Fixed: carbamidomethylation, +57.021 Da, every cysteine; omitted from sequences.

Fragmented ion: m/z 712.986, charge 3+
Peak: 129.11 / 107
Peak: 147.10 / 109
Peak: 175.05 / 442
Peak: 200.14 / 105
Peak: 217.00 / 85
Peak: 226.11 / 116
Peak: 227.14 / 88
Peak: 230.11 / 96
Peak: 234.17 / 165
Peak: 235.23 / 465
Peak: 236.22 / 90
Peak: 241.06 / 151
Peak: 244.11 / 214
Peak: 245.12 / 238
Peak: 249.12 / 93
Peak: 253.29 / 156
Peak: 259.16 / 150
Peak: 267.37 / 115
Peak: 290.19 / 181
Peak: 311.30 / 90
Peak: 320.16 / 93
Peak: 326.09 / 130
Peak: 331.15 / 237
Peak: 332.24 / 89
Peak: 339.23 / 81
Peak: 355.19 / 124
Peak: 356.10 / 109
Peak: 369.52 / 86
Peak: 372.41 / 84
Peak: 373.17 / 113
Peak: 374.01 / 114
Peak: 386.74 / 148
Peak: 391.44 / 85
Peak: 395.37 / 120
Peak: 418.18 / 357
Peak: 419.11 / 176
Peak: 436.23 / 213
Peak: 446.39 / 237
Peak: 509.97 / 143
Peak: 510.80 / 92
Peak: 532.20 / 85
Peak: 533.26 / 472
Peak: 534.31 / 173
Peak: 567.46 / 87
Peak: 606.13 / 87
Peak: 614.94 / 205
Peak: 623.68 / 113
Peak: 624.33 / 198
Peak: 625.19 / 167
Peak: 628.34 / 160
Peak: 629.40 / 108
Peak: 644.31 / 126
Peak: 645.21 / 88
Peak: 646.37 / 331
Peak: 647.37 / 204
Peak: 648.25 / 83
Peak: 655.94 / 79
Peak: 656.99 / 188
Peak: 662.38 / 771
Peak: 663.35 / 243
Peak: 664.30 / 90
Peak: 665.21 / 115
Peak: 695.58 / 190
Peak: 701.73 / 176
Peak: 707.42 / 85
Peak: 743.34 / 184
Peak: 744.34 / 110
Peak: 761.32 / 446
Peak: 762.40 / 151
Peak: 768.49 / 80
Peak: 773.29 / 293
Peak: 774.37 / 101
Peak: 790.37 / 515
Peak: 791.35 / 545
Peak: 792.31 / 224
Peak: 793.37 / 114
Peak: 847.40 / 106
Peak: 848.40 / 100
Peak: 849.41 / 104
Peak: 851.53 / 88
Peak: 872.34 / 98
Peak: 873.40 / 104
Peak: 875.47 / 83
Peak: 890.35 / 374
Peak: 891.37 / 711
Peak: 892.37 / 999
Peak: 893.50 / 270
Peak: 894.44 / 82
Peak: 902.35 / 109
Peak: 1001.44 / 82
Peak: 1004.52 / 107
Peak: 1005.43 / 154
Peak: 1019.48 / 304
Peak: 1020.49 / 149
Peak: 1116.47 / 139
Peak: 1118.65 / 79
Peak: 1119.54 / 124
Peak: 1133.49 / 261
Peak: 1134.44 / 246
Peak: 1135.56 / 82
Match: ESRGRASM(ox)ADGDLEPEEGSK
Est. probability: 95%
Modified residues: oxidation on M8; Formula: C83H137N27O37S; Explained intensity: 13%; Bond coverage: 7 of 19; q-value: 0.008; Source protein: Tau-tubulin kinase 1 (TTBK1, Q5TCY1); Organism: Homo sapiens; Precursor neutral mass: 2135.936 Da
Peaks accounted for: y1-H2O = 129.11, y1 = 147.10, b2 = 217.00, y2 = 234.17, b3-H2O = 355.19, b3 = 373.17, b8(2+) = 446.39, y12(2+) = 623.68, y6 = 646.37, b8-H2O = 873.40, b8 = 891.37, y19(2+) = 1004.52

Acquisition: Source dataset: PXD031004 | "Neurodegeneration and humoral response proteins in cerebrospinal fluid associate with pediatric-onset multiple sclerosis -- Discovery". The sample was obtained from Homo sapiens. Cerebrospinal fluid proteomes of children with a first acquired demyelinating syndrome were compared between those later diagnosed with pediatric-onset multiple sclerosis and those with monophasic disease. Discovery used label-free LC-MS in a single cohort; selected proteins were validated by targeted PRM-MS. Sample details: material: cerebrospinal fluid; time: first demyelinating attack. Peptides were generated by digestion with trypsin. What were the spectra measured on? Orbitrap Fusion. Expect fragment mass errors of up to 0.5 m/z.